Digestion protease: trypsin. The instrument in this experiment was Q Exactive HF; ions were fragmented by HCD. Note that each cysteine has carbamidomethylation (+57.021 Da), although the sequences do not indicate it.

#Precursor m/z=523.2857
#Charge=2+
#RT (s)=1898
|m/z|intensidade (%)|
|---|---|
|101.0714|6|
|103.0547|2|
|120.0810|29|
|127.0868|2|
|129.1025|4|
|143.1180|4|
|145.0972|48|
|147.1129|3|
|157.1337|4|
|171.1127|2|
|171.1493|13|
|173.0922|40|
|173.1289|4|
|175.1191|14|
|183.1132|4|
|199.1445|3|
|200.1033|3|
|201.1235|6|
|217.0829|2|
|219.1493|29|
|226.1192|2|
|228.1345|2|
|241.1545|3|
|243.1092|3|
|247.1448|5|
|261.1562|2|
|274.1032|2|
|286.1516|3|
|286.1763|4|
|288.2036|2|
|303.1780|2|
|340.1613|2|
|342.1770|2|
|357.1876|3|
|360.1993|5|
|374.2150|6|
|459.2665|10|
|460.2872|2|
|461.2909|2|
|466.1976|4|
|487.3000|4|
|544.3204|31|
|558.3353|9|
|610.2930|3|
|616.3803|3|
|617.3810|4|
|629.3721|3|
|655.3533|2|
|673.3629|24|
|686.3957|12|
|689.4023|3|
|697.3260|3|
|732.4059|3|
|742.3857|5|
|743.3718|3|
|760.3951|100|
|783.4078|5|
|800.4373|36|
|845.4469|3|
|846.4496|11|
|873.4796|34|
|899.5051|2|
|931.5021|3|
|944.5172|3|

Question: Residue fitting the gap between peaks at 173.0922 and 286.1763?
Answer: The observed gap, 113.0841, agrees with the residue mass of leucine or isoleucine (L/I), 113.0841.

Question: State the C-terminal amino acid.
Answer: Arginine (R).

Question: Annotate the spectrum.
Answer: 175.1191 -> y1 +R | 303.1780 -> y2 +Q | 374.2150 -> y3 +A | 487.3000 -> y4 +L | 544.3204 -> y5 +G | 673.3629 -> y6 +E | 760.3951 -> y7 +S | 873.4796 -> y8 +I | 944.5172 -> y9 +A | 173.0922 -> b2 +TA | 286.1763 -> b3 +I | 286.1516 -> y2-NH3 | 357.1876 -> y3-NH3 | 655.3533 -> y6-H2O | 742.3857 -> y7-H2O | 743.3718 -> y7-NH3 | 145.0972 -> a2 | 143.1180 -> internal GL-CO | 171.1127 -> internal GL | 173.1289 -> internal IS-CO | 183.1132 -> internal IS-H2O | 200.1033 -> internal AQ | 201.1235 -> internal IS | 217.0829 -> internal SE | 274.1032 -> internal SEG | 101.0714 -> imm Q

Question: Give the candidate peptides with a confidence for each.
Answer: TAISEGLAQR (confidence 0.99)

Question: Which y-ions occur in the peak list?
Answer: y1, y2, y3, y4, y5, y6, y7, y8 and y9.

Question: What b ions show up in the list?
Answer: b2 and b3.